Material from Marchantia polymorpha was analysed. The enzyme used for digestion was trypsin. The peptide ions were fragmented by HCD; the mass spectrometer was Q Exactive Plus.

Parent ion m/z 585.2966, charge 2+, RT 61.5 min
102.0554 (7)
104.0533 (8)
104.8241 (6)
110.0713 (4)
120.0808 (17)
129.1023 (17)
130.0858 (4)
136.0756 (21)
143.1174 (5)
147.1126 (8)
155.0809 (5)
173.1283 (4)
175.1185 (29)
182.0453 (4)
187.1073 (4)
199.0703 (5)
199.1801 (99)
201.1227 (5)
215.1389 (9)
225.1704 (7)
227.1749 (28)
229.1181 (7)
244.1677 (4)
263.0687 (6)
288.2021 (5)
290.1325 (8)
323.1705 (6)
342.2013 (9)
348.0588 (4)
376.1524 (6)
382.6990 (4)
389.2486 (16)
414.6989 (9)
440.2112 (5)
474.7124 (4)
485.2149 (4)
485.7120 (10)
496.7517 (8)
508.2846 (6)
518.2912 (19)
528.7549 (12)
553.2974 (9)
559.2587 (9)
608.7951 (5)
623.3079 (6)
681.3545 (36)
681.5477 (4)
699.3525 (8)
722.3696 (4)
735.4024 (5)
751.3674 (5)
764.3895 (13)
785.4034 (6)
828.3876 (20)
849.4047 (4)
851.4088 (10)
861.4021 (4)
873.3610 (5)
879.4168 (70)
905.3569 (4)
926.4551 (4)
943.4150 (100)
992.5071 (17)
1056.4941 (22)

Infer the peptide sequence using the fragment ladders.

From precursor m/z 585.2966 and charge 2+, the neutral mass comes to 1168.579 Da.

From the C-terminus, the y series, with water plus one proton (19.018) as its origin:
y1 175.1185: +156.1007 = R
y2 288.2021: +113.0836 = L/I
y3 389.2486: +101.0465 = T
y4 518.2912: +129.0426 = E
y5 681.3545: +163.0633 = Y
y6 828.3876: +147.0331 = M(+15.99)
y7 943.4150: +115.0274 = D
y8 1056.4941: +113.0791 = L/I
Delta (MH+ - last y): 113.09 = L/I

b series read N-terminus first; origin at a proton (1.007):
b2 227.1749: +226.1676 = tentatively L/I + L/I
b3 342.2013: +115.0264 = D

So the match is ILDM[+15.9949]YETLR, and its mass works out to 1168.580 Da. The steps do not tell L from I, so the letters chosen there are not shown by the ladders.

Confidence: 99%
Labelled peaks:
m/z 943.4150: y7
m/z 199.1801: a2
m/z 879.4168: y7-64
m/z 681.3545: y5
m/z 175.1185: y1
m/z 227.1749: b2
m/z 1056.4941: y8
m/z 136.0756: Y immonium
m/z 828.3876: y6
m/z 518.2912: y4
m/z 992.5071: y8-64
m/z 389.2486: y3
m/z 764.3895: y6-64
m/z 528.7549: y8^2
m/z 414.6989: y6^2
m/z 342.2013: b3
m/z 553.2974: precursor-64^2
m/z 215.1389: TL internal
m/z 104.0533: M immonium
m/z 496.7517: y8-64^2
m/z 102.0554: E immonium
m/z 229.1181: LD internal
m/z 376.1524: LDM[+15.9949] internal
m/z 263.0687: DM[+15.9949] internal
m/z 288.2021: y2
m/z 201.1227: LD-28 internal
m/z 382.6990: y6-64^2